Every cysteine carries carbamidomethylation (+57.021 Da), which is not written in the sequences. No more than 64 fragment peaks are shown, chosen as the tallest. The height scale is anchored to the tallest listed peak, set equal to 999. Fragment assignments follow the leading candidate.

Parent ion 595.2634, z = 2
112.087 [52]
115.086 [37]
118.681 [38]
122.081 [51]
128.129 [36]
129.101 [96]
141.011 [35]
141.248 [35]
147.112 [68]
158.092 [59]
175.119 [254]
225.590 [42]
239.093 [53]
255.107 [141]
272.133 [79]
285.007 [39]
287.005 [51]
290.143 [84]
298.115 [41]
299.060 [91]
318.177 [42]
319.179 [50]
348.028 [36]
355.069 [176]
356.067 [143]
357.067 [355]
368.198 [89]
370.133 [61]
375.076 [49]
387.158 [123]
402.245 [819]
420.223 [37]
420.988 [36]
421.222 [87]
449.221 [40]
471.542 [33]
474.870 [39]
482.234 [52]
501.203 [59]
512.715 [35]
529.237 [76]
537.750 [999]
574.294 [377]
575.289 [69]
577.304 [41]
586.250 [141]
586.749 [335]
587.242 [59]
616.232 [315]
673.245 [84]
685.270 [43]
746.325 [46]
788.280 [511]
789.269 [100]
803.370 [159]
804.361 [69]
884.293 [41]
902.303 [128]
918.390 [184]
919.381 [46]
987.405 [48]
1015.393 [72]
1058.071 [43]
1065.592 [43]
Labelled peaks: y(11)^2+ 537.750, y(4) 402.245, b(8) 788.280, y(6) 574.294, precursor-NH3^2+ 586.749, b(6) 616.232, y(1) 175.119, y(10) 918.390, y(9) 803.370, b(2)-NH3 255.107, b(3) 387.158, b(2) 272.133, y(11)-NH3^2+ 529.237, b(3)-NH3 370.133, y(1)-NH3 158.092, b(5) 501.203, R-NH3 immonium 112.087
Call: DRDGGDGDGGLR (99%)
Precursor error: +0.3 ppm; Matched intensity: 59%; Source protein: 1,3-beta-glucan synthase (Mp_3g24830, A0AAF6B4H1); Protein positions: 22-33; Organism: Marchantia polymorpha; Measured neutral mass: 1188.512 Da; Order not shown by the fragments: G7-D8, G9-L11

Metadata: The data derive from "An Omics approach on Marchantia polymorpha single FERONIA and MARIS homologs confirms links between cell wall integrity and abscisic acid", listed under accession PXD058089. Sample species: Marchantia polymorpha. Recorded for this sample: run type: fraction series; material: thallus with rhizoids; pooled conditions: Tak-1, Tak-2, Mpfer-1, Mpmri-1; extract: strong cation exchange fractionation; fraction: SCX fraction 6. Proteins were digested with trypsin. The spectra come from Q Exactive Plus, and fragmentation was by HCD.